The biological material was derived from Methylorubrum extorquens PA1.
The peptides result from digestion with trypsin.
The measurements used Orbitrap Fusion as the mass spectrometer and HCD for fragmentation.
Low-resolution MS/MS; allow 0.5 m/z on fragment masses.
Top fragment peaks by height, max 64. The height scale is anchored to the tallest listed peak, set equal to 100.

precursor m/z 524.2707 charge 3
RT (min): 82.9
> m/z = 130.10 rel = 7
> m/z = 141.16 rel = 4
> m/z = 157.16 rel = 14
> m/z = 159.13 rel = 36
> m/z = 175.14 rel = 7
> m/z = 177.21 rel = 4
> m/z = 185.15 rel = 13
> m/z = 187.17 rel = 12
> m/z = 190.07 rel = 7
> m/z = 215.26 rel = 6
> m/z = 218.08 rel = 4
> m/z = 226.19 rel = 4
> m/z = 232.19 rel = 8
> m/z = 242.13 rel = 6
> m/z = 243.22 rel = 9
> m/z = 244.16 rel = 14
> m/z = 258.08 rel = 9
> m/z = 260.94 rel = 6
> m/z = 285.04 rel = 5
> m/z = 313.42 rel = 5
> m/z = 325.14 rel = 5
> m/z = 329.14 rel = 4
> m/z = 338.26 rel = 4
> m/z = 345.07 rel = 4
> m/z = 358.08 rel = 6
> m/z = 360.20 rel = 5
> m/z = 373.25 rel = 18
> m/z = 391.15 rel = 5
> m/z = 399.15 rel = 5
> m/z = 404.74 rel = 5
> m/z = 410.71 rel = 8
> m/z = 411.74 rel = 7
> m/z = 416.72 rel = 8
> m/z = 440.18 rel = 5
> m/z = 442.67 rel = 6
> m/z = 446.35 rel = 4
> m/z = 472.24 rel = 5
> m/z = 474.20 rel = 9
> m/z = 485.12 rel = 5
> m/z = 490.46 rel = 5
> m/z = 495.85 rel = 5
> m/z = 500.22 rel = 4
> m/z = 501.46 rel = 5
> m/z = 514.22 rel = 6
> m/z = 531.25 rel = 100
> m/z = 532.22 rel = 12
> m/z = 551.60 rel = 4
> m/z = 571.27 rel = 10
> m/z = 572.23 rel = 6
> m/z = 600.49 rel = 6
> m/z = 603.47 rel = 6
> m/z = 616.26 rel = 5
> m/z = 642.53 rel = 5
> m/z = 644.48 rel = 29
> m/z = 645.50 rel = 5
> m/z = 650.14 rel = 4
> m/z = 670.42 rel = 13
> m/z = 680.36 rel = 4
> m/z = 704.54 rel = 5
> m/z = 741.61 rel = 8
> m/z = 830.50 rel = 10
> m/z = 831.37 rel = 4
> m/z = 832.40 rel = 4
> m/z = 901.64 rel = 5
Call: ADIEAAVAWLGNQGR
Certainty: very high, 99%
Chemical formula: C68H107N21O22
Theoretical neutral mass: 1569.7900 Da
Precursor mass error: +0.2 ppm
Intensity explained: 51%
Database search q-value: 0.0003
Precursor neutral mass: 1569.790 Da
What each peak is: 531.25 is y5, 159.13 is imm W, 644.48 is y6, 157.16 is y1-H2O, 670.42 is b7, 532.22 is y5 13C, 187.17 is b2, 571.27 is b6, 830.50 is y7, 474.20 is y4, 232.19 is y2, 741.61 is y14-H2O 2+ or b8, 175.14 is y1, 901.64 is y8, 645.50 is y6 13C, 360.20 is y3, 500.22 is b5, 831.37 is y7 13C